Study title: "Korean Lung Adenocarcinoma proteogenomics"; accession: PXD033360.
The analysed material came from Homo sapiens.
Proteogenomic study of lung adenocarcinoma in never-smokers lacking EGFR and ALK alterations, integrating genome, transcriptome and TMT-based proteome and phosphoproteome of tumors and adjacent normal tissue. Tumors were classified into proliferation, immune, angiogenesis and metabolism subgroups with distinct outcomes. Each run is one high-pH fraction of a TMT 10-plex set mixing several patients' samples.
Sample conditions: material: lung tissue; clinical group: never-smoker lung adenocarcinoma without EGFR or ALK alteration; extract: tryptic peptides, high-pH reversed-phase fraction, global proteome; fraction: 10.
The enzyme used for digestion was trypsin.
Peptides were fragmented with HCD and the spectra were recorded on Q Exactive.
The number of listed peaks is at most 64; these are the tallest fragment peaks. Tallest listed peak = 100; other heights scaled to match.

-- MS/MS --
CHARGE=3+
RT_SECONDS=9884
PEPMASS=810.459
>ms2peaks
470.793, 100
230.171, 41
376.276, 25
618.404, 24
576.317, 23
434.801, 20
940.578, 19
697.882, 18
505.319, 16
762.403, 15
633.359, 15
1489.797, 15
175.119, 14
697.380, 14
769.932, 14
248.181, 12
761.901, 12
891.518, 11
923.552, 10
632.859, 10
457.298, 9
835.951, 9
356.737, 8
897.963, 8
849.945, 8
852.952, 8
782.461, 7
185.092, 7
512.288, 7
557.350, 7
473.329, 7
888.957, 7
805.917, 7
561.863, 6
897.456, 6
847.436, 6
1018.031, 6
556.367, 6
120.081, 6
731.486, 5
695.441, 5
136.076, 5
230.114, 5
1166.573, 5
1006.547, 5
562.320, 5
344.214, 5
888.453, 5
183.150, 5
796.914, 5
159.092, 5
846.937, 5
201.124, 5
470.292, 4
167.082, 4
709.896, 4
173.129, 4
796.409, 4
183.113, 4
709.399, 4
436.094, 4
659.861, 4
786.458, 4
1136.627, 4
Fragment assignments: 376.276 -> y1, 505.319 -> y2, 618.404 -> y3, 731.486 -> y4, 891.518 -> y5, 1006.547 -> y6, 1166.573 -> y7, 1489.797 -> y10, 344.214 -> b1, 457.298 -> b2, 556.367 -> b3, 356.737 -> b4^2, 940.578 -> b6, 470.793 -> b6^2, 769.932 -> b11^2, 849.945 -> b12^2, 695.441 -> b4-17, 923.552 -> b6-17, 436.094 -> int(C(cam)DC(cam)), 230.171 -> whole tag
Candidate: (tmt)-NLVRLDPILC(cam)DC(cam)ILEK(tmt)
Certainty: very strong
Mods: a TMT 6/10/11-plex tag on the N-terminus, carbamidomethylation on C10, carbamidomethylation on C12 and a TMT 6/10/11-plex tag on K16
Matched intensity: 49%
Bond coverage: 12 of 15
From protein: Eukaryotic translation initiation factor 2D (EIF2D, P41214)
Residues the ladder does not order: L5-D6, P7-L9